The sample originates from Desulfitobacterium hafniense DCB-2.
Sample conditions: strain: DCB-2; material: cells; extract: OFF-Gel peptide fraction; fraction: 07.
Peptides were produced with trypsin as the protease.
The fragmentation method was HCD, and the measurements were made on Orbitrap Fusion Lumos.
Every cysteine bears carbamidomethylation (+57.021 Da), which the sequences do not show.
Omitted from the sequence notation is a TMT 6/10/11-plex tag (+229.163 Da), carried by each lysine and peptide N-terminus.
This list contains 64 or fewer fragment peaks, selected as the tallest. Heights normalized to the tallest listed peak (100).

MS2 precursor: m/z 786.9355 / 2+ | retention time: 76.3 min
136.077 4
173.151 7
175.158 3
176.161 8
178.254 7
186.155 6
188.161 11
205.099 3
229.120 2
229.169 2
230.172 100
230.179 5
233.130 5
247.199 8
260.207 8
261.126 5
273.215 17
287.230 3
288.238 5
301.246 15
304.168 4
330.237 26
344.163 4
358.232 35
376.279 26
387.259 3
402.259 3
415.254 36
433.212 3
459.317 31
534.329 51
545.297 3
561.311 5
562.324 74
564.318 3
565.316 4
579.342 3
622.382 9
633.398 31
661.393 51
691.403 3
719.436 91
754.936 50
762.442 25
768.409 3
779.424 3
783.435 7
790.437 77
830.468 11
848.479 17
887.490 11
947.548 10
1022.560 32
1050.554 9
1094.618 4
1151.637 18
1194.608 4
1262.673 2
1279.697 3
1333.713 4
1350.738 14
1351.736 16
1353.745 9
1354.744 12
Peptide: QGFVEPYM(+15.99)K
Chance of being right: 0.99
Alternatives: none
Modifications: oxidation on M8 | Elemental formula: C67[13C]8H115N13[15N]2O19S | Matched intensity: 79% | Cleavages seen: 8 of 8 | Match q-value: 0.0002
Peak labels: 376.279 = y1; 783.435 = y4; 358.232 = b1; 415.254 = b2; 562.324 = b3; 661.393 = b4; 790.437 = b5; 887.490 = b6; 1050.554 = b7; 459.317 = y2-CH4SO; 622.382 = y3-CH4SO; 719.436 = y4-CH4SO; 848.479 = y5-CH4SO; 947.548 = y6-CH4SO; 1094.618 = y7-CH4SO; 1151.637 = y8-CH4SO; 545.297 = b3-NH3; 330.237 = a1; 387.259 = a2; 534.329 = a3; 633.398 = a4; 762.442 = a5; 1022.560 = a7; 754.936 = prec-CH4SO(2+); 304.168 = internal-GFV; 433.212 = internal-GFVE; 136.077 = imm(Y); 230.172 = whole tag